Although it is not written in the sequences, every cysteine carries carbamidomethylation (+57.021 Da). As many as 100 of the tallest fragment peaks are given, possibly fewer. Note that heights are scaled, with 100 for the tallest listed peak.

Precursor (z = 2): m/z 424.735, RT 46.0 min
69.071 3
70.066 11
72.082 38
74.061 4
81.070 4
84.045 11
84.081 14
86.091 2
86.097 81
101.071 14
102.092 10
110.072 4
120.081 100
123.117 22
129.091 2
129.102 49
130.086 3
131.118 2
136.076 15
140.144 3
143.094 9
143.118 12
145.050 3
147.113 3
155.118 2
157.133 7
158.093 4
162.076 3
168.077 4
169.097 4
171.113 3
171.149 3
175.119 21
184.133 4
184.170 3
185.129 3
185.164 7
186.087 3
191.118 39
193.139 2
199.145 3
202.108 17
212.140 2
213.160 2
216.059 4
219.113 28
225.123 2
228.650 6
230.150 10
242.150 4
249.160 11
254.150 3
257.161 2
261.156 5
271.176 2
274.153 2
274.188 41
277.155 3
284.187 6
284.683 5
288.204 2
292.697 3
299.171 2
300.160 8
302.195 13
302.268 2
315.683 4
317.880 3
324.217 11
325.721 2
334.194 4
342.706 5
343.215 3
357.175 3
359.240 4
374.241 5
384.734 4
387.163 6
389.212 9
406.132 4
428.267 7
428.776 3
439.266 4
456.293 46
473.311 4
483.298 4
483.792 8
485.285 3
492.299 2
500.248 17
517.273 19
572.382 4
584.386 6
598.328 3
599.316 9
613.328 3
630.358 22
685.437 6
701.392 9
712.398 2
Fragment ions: 120.08: Imm-F, 86.10: Imm-L/I, 274.19: y2, 191.12: a2, 72.08: Imm-V, 219.11: b2, 630.36: y5, 175.12: y1, 517.27: y4, 500.25: y4-NH3, 101.07: Imm-Q, 84.05: Imm-Q-NH3, 701.39: y6, 389.21: y3, 157.13: int AL-CO, 158.09: y1-NH3, 242.15: int LQ, 315.68: y5++, 613.33: y5-NH3, 185.13: int AL, 357.18: int LQD, 257.16: y2-NH3
Interpretation: FALQDVR (high, 99%)
Monoisotopic mass: 847.4552 Da | Matched intensity: 49% | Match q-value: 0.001 | Residues whose order the peaks leave open: none

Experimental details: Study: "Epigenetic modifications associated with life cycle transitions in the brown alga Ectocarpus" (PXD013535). Source organism: Ectocarpus siliculosus. The sample: strain: Ec32; material: histones from isolated nuclei; extract: acid-extracted histones, SDS-PAGE gel band, protease digest. Digestion of the proteins employed trypsin. Data were collected with HCD fragmentation on Q Exactive HF-X.